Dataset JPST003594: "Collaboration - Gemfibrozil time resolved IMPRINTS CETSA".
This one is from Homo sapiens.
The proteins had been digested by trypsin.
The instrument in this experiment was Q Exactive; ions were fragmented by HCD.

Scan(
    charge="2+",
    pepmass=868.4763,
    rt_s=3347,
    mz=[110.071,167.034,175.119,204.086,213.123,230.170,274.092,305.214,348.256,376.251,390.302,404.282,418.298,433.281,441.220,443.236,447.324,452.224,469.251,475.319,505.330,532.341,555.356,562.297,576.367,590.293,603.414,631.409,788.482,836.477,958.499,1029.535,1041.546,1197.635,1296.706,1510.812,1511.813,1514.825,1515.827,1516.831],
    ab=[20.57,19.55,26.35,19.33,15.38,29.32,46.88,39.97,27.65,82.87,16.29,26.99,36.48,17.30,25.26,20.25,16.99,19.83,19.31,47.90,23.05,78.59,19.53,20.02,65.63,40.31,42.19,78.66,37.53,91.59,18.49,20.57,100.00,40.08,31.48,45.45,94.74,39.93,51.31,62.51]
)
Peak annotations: 175.119 y1 +R, 376.251 b1 +(tmtpro)-A, 475.319 b2 +V, 532.341 b3 +G, 631.409 b4 +V, 469.251 y4-64, 1041.546 y10-64, 1197.635 y12-64, 1296.706 y13-64, 348.256 a1, 447.324 a2, 603.414 a4, 836.477 parent-64^2, 305.214 intact tag
Candidate sequences:
- (tmtpro)-AVGVPALGFSPM(ox)NR: 65%